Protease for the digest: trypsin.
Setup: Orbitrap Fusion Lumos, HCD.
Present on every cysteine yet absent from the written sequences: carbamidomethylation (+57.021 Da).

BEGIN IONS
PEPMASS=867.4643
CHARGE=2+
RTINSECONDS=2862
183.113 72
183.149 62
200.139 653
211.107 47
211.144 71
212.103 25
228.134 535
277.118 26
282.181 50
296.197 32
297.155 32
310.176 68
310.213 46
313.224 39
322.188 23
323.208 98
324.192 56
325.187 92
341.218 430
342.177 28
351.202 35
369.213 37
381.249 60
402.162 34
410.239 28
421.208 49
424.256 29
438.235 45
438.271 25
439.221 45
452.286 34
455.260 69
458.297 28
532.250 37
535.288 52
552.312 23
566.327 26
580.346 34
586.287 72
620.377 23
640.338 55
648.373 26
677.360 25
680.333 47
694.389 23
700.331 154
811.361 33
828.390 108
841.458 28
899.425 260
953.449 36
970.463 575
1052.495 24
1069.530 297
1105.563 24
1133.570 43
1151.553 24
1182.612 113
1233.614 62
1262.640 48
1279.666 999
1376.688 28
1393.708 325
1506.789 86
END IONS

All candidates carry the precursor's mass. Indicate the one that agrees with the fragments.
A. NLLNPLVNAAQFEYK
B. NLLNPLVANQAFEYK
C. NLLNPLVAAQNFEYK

C, which is NLLNPLVAAQNFEYK.

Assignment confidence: 99%
Fragment ions: 183.149 int PL-CO; 200.139 a2; 211.107 b2-NH3; 211.144 int PL; 212.103 int NP; 228.134 b2; 277.118 int FE; 310.176 y2; 310.213 int PLV; 313.224 a3; 323.208 b3-H2O; 324.192 b3-NH3; 325.187 int LNP; 341.218 b3; 381.249 int PLVA; 421.208 y3-H2O; 424.256 int NPLV; 438.235 b4-NH3; 438.271 int LLNP; 439.221 y3; 452.286 int PLVAA; 455.260 b4; 535.288 b5-NH3; 552.312 b5; 580.346 int PLVAAQ; 586.287 y4; 640.338 y11 2+; 648.373 b6-NH3; 700.331 y5; 811.361 y6-NH3; 828.390 y6; 899.425 y7; 970.463 y8; 1052.495 y9-NH3; 1069.530 y9; 1182.612 y10; 1262.640 y11-NH3; 1279.666 y11; 1376.688 y12-NH3; 1393.708 y12; 1506.789 y13